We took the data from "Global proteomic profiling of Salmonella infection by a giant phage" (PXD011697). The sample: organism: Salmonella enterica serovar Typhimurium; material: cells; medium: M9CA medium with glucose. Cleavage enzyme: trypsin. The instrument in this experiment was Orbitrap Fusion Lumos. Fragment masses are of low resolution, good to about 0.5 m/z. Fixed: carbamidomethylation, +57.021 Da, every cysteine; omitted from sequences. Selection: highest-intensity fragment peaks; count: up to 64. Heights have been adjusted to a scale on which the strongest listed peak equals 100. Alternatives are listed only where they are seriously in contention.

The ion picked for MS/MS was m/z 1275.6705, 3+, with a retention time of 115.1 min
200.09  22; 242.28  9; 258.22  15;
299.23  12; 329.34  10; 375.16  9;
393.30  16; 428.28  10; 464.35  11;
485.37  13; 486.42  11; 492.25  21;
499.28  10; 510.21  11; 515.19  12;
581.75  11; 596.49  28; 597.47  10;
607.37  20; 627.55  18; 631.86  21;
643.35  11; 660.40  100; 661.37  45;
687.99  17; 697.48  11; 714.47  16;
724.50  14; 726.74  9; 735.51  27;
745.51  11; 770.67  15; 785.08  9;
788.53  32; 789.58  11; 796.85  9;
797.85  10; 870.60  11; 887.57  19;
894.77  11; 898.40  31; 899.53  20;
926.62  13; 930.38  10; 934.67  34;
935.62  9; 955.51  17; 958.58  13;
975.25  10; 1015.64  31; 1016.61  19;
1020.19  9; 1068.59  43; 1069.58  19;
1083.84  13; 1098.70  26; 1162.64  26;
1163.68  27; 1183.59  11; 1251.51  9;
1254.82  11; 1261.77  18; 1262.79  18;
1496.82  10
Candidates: {"VAALHDQYGINAAQSAQEVAQVADIVFGAVKPGIM(ox)VK": "99%"}
Modifications: oxidation on M35
Mass error: -0.9 ppm
Intensity explained: 62%
Precursor neutral mass: 3823.990 Da
Order taken from the database: V1-A3, L4-H5, N11-A12, Q14-S15, A16-E18, V22-A23, P32-I34, M35-K37
Peak assignments: 242.28 -> b3, 393.30 -> y3, 464.35 -> a5, 492.25 -> b5, 607.37 -> b6, 627.55 -> b12++, 643.35 -> y6-NH3, 660.40 -> y6, 661.37 -> y6 isotope, 687.99 -> y13++, 735.51 -> b7, 745.51 -> y14++, 770.67 -> b15++, 788.53 -> y7, 789.58 -> y7 isotope, 887.57 -> y8, 894.77 -> y17++, 898.40 -> b8, 899.53 -> b8 isotope, 930.38 -> y18++, 934.67 -> b18++, 955.51 -> b9, 958.58 -> y9, 975.25 -> b19-H2O++, 1015.64 -> y10, 1016.61 -> y10 isotope, 1068.59 -> b10, 1069.58 -> b10 isotope, 1083.84 -> b21++, 1162.64 -> y11, 1251.51 -> y24++, 1261.77 -> y12